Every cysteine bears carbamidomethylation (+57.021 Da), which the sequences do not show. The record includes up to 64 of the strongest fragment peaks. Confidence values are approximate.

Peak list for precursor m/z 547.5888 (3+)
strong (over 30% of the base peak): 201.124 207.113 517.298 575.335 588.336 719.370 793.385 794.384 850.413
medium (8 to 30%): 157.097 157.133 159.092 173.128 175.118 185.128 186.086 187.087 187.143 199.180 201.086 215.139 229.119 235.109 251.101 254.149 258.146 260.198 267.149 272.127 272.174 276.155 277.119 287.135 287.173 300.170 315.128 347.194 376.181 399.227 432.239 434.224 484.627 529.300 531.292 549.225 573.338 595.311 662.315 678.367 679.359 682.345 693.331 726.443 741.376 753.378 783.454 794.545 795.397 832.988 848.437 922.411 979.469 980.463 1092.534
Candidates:
1. AYEGQIEMMAAEVAK - confident
Modifications: none
Elemental formula: C70H113N17O24S2
Monoisotopic mass: 1639.7586 Da
Precursor error: -8.5 ppm
Organism: Cricetulus griseus
Precursor neutral mass: 1639.745 Da
Order not fixed by the main ion series: A1-Y2, E3-Q5, A11-K15
Fragment annotation: 201.124 = y(2)-17; 207.113 = a(2); 235.109 = b(2); 272.127 = int AAE; 315.128 = int EGQ; 517.298 = y(5); 549.225 = b(5); 588.336 = y(6); 662.315 = b(6); 719.370 = y(7); 850.413 = y(8); 922.411 = b(8); 979.469 = y(9); 1092.534 = y(10)

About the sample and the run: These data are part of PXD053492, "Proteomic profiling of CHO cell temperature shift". Sample species: Cricetulus griseus. Conditions of this sample: strain: CHO-K1 (monoclonal antibody producing); material: cells; medium: SFM-II; treatment: temperature shift to 31 °C. Enzyme: trypsin. Instrument = Orbitrap Eclipse; fragmentation = HCD.